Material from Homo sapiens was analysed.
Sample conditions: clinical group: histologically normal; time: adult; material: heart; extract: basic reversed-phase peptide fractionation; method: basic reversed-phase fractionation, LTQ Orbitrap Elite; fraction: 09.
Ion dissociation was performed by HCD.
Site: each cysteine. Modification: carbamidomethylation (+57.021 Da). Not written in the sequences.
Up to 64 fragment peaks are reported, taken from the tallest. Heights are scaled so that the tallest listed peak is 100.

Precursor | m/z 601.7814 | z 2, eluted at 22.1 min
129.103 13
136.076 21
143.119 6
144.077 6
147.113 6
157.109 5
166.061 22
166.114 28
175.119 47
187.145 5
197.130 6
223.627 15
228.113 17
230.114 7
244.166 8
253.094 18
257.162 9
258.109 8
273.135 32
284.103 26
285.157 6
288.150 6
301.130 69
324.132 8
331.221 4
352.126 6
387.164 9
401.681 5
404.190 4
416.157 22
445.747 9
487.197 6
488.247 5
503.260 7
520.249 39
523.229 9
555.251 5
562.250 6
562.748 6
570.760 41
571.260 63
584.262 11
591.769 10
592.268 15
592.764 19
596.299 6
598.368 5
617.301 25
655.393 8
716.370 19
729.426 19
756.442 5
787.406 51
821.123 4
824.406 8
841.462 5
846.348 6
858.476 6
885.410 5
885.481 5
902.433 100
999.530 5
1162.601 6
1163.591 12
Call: YHDAVNVNDR (prob. 0.99)
Modified residues: none
Elemental formula: C50H75N17O18
Precursor mass error: +0.5 ppm
Share of listed intensity explained: 50%
Species: Homo sapiens
Neutral mass: 1201.548 Da
Peak labels:
129.103 13 ?
136.076 21 immonium Y
143.119 6 ?
144.077 6 ?
147.113 6 ?
157.109 5 y1-H2O+
166.061 22 ?
166.114 28 ?
175.119 47 y1+
187.145 5 ?
197.130 6 ?
223.627 15 ?
228.113 17 ?
230.114 7 ?
244.166 8 ?
253.094 18 int HD
257.162 9 ?
258.109 8 ?
273.135 32 a2+
284.103 26 ?
285.157 6 int AVN
288.150 6 ?
301.130 69 b2+
324.132 8 int HDA
331.221 4 ?
352.126 6 ?
387.164 9 y3-NH3+
401.681 5 ?
404.190 4 y3+
416.157 22 b3+
445.747 9 ?
487.197 6 b4+
488.247 5 ?
503.260 7 y4+
520.249 39 y9++
523.229 9 ?
555.251 5 ?
562.250 6 ?
562.748 6 ?
570.760 41 ?
571.260 63 ?
584.262 11 ?
591.769 10 ?
592.268 15 ?
592.764 19 ?
596.299 6 ?
598.368 5 ?
617.301 25 y5+
655.393 8 ?
716.370 19 y6+
729.426 19 ?
756.442 5 ?
787.406 51 y7+
821.123 4 ?
824.406 8 ?
841.462 5 ?
846.348 6 ?
858.476 6 ?
885.410 5 y8-NH3+
885.481 5 ?
902.433 100 y8+
999.530 5 ?
1162.601 6 ?
1163.591 12 ?